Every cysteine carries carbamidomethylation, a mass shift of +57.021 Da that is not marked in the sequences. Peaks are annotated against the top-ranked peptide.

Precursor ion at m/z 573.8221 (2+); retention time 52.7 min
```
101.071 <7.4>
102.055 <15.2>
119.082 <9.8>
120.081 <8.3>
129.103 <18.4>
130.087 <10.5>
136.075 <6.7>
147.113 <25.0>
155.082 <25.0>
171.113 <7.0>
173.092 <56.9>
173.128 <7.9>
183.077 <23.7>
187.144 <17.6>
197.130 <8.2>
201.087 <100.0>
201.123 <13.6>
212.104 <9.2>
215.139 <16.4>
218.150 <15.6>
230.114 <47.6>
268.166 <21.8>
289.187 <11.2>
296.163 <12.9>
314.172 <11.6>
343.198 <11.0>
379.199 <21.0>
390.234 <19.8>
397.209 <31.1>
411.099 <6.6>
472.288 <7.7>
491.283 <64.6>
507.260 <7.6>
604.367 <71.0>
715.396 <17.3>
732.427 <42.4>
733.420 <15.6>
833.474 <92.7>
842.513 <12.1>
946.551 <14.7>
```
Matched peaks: y1 (147.113); y2 (218.150); y3 (289.187); y4 (390.234); y5 (491.283); y6 (604.367); y7 (732.427); y8 (833.474); y9 (946.551); b2 (201.087); b3 (314.172); y1-H2O (129.103); y1-NH3 (130.087); y2-NH3 (201.123); y7-NH3 (715.396); b2-H2O (183.077); b3-H2O (296.163); b4-H2O (397.209); a1 (102.055); a2 (173.092); internal IT-CO (187.144); internal IT-H2O (197.130); internal TQ-H2O (212.104); internal IT (215.139); internal TQ (230.114); internal ITQ (343.198); immonium Q (101.071)
Suggested sequence: EAITQITTAAK (very strong)
Modified residues: none; Theoretical neutral mass: 1145.6292 Da; Explained intensity: 83%; Bond coverage: 9 of 10; Order not fixed by the main ion series: E1-A2

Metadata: Species in the dataset: Physcomitrium patens and Arabidopsis thaliana. The digesting enzyme was trypsin. The data come from Q Exactive.